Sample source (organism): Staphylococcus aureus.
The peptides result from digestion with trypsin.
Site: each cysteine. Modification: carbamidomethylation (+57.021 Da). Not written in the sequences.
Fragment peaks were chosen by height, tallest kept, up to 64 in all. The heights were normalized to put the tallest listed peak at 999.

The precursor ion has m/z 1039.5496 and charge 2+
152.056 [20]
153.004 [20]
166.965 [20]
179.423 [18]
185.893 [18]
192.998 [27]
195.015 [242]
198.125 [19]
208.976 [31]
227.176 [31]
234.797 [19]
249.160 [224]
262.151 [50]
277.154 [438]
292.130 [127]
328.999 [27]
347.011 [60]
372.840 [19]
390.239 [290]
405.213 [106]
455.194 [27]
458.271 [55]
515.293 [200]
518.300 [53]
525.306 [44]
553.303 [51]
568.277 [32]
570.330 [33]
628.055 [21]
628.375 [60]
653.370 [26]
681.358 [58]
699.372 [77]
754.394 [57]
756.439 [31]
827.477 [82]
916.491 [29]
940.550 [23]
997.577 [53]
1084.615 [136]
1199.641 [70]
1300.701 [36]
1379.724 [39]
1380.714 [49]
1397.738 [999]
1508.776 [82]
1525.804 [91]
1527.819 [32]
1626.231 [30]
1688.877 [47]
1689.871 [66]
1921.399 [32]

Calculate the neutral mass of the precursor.
In daltons, 2077.085, from (m/z − 1.00728) × 2.

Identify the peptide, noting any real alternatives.
#1 YLLYQPTDSGLAQIGPVSR (very strong, 99%)

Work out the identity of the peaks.
ion	m/z
internal LL	227.176
a2	249.160
y2	262.151
b2	277.154
internal YQ	292.130
b3	390.239
internal LYQ	405.213
y4	458.271
y5	515.293
internal LLYQ	518.300
a4	525.306
b4	553.303
y6	628.375
a5	653.370
b5	681.358
y14^2+	699.372
y15-18^2+	754.394
y7	756.439
y8	827.477
y9	940.550
y10	997.577
y11	1084.615
y12	1199.641
y13	1300.701
y14-18	1379.724
y14-17	1380.714
y14	1397.738
y15-17	1508.776
y15	1525.804
y16	1688.877
y16 M+1	1689.871

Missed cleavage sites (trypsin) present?
No site was missed.

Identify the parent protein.
Choloylglycine hydrolase (NCTC7972_03018, A0A8G2M9S3), residues 147 to 165; the same sequence is also encoded elsewhere (other genes: 18).

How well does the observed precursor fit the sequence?
The calculated value is m/z 1039.5495, and the resulting error is +0.1 ppm.

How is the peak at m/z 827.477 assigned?
m/z 827.477: y8, the last 8 residues (AQIGPVSR), charge 1+.